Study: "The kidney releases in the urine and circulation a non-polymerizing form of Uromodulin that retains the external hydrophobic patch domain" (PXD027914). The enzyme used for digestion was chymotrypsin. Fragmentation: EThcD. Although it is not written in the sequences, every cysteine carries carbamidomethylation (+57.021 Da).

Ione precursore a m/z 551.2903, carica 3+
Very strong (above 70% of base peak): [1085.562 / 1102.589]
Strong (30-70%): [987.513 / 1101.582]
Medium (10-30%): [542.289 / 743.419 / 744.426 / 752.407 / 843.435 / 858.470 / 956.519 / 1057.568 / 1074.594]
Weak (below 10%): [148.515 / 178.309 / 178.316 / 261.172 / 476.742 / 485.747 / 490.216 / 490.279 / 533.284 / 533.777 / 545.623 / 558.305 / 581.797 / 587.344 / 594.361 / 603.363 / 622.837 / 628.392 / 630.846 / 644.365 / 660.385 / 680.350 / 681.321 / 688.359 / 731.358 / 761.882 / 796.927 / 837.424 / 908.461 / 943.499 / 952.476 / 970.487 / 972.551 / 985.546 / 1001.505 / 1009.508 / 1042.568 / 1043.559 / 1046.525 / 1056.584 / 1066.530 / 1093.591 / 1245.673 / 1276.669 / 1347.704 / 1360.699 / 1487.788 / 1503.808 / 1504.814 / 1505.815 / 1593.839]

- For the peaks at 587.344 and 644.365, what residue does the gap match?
  Observed difference: 57.021. Matching residue: glycine (G). Residue mass: 57.021.

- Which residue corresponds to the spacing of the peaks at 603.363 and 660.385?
  Gap 57.022: glycine (G), residue mass 57.021.

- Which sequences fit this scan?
  IYDASNRATGIPARF 0.99

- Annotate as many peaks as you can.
  490.279 (y(4)); 581.797 (b(11)^2); 587.344 (z(5)); 603.363 (y(5)); 622.837 (z(12)^2); 630.846 (y(12)^2); 644.365 (z(6)); 660.385 (y(6)); 680.350 (z(13)^2); 681.321 (c(6)); 688.359 (y(13)^2); 743.419 (y(7)-H2O); 752.407 (c(14)^2); 761.882 (z(14)^2); 837.424 (c(7)); 908.461 (c(8)); 972.551 (z(9)); 1009.508 (c(9)); 1066.530 (c(10)); 1245.673 (z(12)+H); 1276.669 (c(12)); 1347.704 (c(13)); 1360.699 (z(13)+H); 1503.808 (c(14))

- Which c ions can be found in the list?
  c6, c7, c8, c9, c10, c12, c13 and c14.

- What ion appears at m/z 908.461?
  It is c(8) at m/z 908.461: the first 8 residues (IYDASNRA), charge 1+.